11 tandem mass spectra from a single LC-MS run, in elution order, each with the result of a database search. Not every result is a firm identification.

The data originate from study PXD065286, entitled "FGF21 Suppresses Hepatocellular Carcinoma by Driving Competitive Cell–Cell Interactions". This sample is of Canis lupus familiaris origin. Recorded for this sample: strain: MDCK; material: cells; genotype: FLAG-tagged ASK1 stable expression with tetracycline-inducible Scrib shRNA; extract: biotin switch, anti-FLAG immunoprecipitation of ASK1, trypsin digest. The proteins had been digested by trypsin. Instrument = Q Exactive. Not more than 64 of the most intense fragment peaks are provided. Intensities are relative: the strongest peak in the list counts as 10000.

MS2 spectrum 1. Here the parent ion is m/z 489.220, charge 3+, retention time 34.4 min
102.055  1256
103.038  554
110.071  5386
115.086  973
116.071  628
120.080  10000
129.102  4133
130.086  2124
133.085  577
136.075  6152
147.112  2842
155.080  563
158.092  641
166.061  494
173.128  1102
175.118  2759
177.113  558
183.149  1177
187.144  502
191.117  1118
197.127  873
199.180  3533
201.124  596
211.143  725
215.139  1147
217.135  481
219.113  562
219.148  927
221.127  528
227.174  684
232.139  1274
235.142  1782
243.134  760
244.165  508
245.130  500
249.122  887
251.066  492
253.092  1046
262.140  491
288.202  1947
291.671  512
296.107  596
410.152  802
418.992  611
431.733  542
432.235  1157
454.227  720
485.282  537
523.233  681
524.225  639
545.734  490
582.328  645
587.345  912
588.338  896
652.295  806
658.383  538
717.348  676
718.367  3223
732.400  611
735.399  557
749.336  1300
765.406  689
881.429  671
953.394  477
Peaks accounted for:
147.112	y1
296.107	y2
410.152	y3
523.233	y4
953.394	y8
545.734	y9(2+)
129.102	y1-H2O
130.086	y1-NH3
219.148	a2
102.055	Imm-E
110.071	Imm-H
120.080	Imm-F
Shortlist:
1. VFEHDSVELNC[+45.9877]K: 0.90

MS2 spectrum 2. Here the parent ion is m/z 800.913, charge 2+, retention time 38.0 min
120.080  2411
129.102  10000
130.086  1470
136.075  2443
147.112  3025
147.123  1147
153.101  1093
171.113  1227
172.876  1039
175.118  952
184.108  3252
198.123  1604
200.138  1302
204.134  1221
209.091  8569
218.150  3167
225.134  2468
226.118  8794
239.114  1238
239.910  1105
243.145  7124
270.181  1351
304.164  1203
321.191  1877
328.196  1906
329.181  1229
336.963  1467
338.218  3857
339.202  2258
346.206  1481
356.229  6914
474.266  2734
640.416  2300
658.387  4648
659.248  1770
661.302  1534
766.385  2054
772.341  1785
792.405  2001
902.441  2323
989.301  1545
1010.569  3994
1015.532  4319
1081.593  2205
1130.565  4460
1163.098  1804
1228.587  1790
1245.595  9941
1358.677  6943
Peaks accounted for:
175.118	y1
1130.565	y11
1245.595	y12
1358.677	y13
243.145	b2
356.229	b3
1228.587	y12-NH3
225.134	b2-H2O
226.118	b2-NH3
338.218	b3-H2O
339.202	b3-NH3
792.405	precursor-NH3(2+)
Shortlist:
1. KNLDLAAATAEEAQR: 0.30
2. anything else: 0.70

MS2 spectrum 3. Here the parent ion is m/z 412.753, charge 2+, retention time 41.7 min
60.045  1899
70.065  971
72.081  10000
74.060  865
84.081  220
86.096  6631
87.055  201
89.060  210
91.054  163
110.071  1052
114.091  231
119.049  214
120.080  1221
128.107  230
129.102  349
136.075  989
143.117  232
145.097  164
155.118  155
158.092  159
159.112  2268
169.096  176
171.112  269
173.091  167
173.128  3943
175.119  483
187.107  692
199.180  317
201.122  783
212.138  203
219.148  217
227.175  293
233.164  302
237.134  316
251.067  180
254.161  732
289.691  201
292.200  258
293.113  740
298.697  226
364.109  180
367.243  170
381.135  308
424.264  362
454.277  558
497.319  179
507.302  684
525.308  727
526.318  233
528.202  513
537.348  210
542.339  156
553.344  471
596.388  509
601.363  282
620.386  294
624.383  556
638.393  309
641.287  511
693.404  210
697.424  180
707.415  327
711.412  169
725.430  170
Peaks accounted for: no ion series assigned
Shortlist: unknown

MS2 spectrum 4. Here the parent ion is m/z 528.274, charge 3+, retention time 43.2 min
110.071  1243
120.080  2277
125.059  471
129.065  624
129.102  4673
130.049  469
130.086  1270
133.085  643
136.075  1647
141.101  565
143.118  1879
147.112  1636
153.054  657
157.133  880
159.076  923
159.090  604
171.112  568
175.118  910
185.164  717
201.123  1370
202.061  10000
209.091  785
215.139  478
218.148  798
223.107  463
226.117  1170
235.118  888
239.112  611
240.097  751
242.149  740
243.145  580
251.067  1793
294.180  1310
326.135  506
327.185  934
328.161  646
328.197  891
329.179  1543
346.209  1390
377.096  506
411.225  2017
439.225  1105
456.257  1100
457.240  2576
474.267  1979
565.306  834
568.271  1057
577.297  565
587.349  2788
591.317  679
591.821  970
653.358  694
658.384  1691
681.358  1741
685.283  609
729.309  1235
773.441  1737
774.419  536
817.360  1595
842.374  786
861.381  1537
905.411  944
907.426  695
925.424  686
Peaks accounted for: no ion series assigned
Shortlist: no confident match

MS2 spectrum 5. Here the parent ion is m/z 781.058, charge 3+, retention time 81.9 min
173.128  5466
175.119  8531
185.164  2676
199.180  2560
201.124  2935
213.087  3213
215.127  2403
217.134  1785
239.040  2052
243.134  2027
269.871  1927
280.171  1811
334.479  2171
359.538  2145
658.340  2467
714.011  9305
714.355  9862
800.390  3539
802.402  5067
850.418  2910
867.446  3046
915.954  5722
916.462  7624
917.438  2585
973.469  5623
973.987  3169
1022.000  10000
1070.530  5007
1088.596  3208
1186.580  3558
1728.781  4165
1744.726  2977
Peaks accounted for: no ion series assigned
Shortlist: unknown

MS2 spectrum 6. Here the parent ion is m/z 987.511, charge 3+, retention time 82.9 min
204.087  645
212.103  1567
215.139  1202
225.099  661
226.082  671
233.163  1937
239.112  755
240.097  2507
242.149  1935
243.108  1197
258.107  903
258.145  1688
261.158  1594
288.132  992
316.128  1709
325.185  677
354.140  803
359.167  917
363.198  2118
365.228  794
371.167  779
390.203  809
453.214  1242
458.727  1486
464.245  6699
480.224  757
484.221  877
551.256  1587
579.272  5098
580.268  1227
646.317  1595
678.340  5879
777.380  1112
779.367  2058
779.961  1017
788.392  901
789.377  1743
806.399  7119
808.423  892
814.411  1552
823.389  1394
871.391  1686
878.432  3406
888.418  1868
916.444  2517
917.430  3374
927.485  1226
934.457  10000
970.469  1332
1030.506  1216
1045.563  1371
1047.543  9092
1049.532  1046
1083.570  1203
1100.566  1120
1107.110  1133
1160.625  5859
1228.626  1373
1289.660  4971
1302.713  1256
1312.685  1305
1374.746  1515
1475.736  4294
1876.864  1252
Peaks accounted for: no ion series assigned
Shortlist: unidentified

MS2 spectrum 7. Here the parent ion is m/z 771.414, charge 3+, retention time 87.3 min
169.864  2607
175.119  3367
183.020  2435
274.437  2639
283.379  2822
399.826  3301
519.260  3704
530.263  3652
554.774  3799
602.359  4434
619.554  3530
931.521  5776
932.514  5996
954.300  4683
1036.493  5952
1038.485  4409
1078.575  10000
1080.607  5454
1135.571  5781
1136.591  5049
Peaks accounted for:
175.119	y1
602.359	y5
931.521	y8
1078.575	y9
1036.493	b9
1135.571	b10
Shortlist:
1. ENILHVSENVVFTDINSILR: 0.90

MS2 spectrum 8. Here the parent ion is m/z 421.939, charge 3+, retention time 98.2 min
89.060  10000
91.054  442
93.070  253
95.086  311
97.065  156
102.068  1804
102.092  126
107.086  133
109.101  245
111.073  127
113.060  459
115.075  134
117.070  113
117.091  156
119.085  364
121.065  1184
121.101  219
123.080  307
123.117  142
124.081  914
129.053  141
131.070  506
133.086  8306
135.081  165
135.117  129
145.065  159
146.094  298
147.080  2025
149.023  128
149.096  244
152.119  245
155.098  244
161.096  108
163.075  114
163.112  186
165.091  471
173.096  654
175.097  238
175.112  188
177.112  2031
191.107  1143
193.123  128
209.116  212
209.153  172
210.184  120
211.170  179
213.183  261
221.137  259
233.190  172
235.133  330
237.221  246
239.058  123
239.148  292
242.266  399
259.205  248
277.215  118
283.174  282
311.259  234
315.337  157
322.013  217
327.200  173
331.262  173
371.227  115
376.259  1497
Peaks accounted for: no ion series assigned
Shortlist: no reliable match

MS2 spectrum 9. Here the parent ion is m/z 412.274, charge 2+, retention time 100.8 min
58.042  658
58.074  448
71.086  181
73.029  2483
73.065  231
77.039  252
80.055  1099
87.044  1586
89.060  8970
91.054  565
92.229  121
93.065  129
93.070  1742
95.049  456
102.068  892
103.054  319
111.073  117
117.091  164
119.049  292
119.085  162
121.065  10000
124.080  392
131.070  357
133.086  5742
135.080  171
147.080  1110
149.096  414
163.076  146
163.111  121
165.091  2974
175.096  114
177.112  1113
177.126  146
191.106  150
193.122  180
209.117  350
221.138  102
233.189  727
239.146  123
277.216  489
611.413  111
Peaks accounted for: no ion series assigned
Shortlist: unknown

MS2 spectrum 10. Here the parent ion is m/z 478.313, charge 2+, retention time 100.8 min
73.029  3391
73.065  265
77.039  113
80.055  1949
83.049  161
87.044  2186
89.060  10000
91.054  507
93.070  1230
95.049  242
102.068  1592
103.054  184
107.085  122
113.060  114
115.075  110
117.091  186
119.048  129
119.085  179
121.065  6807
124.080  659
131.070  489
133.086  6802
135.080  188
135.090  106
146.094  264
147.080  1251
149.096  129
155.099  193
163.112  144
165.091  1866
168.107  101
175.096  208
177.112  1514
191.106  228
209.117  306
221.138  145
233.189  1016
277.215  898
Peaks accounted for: no ion series assigned
Shortlist: not identified

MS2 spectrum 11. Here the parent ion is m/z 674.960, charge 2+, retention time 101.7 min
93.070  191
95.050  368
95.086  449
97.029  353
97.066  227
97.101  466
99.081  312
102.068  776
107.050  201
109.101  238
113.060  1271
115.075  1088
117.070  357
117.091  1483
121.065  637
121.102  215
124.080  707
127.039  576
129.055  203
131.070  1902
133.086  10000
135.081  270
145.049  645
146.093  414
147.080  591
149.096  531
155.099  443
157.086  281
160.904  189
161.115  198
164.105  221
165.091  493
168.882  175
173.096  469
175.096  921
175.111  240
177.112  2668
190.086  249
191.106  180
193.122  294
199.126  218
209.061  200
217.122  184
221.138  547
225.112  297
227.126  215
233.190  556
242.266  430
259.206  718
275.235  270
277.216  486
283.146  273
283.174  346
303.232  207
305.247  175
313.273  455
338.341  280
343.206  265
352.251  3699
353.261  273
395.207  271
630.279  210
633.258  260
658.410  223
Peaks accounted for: no ion series assigned
Shortlist: no confident match